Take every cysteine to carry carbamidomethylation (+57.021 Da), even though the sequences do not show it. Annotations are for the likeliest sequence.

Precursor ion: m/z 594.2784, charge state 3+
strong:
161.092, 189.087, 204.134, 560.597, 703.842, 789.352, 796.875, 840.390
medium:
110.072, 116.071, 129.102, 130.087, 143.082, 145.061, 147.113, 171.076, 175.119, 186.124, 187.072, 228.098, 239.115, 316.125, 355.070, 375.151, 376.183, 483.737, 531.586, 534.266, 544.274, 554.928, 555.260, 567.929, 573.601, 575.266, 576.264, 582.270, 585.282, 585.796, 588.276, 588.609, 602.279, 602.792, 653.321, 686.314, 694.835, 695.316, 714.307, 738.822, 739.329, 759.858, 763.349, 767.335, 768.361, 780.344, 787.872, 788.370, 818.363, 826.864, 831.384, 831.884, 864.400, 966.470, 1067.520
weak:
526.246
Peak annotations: 147.113 y1 | 204.134 y2 | 376.183 y4 | 544.274 y6 | 966.470 y9 | 483.737 y9²⁺ | 1067.520 y10 | 534.266 y10²⁺ | 602.792 y11²⁺ | 653.321 y12²⁺ | 703.842 y13²⁺ | 768.361 y14²⁺ | 796.875 y15²⁺ | 531.586 y15³⁺ | 840.390 y16²⁺ | 560.597 y16³⁺ | 189.087 b2 | 375.151 b4 | 714.307 b7 | 789.352 b15²⁺ | 129.102 y1-H2O | 130.087 y1-NH3 | 186.124 y2-H2O | 694.835 y13-H2O²⁺ | 759.858 y14-NH3²⁺ | 787.872 y15-H2O²⁺ | 788.370 y15-NH3²⁺ | 831.384 y16-H2O²⁺ | 831.884 y16-NH3²⁺ | 171.076 b2-H2O | 228.098 b3-H2O | 780.344 b15-H2O²⁺ | 161.092 a2 | 686.314 a7 | 588.276 precursor-H2O³⁺ | 588.609 precursor-NH3³⁺ | 145.061 int. SG | 187.072 int. GE | 239.115 int. TH | 110.072 imm. H
Rank 1: TSGETTHTHREPAGDGK - 99%
Error: -0.1 ppm | Matched intensity: 78% | Bond coverage: 12 of 16 | Protein match: Proliferation marker protein Ki-67 (MKI67, P46013) | Protein's organism: Homo sapiens | Precursor neutral mass: 1779.813 Da | Residues whose order the peaks leave open: H9-E11, P12-A13, G14-D15

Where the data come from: Sample: Homo sapiens. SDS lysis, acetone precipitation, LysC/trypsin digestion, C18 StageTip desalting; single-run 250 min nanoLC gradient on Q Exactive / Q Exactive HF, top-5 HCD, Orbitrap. Sample conditions: material: cell line; strain: A2780CP70. Protein digestion was performed with trypsin. Fragmentation | HCD.